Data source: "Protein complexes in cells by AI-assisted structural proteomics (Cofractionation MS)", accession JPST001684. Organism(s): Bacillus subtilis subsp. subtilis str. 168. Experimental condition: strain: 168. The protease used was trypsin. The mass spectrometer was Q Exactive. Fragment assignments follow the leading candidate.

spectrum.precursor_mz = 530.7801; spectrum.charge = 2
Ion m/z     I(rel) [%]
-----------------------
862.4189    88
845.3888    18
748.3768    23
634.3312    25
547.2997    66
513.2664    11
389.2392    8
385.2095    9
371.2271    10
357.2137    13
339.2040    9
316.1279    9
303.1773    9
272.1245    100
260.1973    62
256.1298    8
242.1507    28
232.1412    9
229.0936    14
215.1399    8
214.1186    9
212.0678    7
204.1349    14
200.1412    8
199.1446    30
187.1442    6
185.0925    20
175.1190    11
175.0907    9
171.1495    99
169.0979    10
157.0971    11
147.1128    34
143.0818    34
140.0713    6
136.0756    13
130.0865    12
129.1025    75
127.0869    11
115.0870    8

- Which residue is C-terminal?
  Arginine (R).

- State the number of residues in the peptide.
  10 residues long.

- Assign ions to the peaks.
  171.1495 is a2 | 175.1190 is y1 | 199.1446 is b2 | 232.1412 is y2 | 303.1773 is y3 | 316.1279 is NNS internal | 547.2997 is y5 | 634.3312 is y6 | 748.3768 is y7 | 845.3888 is y8-NH3 | 862.4189 is y8

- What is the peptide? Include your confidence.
  VVNNSPFAGR, 0.99